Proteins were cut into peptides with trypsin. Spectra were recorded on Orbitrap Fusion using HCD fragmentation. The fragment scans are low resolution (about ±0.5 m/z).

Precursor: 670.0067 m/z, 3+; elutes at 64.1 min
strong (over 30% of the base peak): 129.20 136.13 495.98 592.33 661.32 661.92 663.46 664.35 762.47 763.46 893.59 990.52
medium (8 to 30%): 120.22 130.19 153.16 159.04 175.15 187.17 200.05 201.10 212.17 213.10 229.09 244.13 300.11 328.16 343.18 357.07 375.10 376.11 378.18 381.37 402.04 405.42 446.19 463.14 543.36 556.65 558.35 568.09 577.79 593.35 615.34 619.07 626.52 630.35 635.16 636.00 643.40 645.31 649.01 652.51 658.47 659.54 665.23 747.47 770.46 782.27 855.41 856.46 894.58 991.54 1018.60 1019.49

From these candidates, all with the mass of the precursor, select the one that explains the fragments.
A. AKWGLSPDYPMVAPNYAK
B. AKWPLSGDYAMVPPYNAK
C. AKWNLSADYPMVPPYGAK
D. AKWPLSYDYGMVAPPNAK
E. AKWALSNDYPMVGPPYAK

The answer is A.

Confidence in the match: 99%
Fragment ions:
| m/z | ion |
|---|---|
| 129.20 | y1-H2O+ |
| 136.13 | imm Y |
| 159.04 | imm W |
| 381.37 | y3+ |
| 495.98 | y9++ |
| 558.35 | b10++ |
| 577.79 | y10++ |
| 592.33 | y5+ |
| 593.35 | y5+ iso1 |
| 635.16 | y11++ |
| 643.40 | b6+ |
| 645.31 | y6-H2O+ |
| 663.46 | y6+ |
| 664.35 | precursor-H2O+++ |
| 762.47 | y7+ |
| 763.46 | y7+ iso1 |
| 855.41 | b8+ |
| 856.46 | b8+ iso1 |
| 893.59 | y8+ |
| 894.58 | y8+ iso1 |
| 990.52 | y9+ |
| 991.54 | y9+ iso1 |
| 1018.60 | b9+ |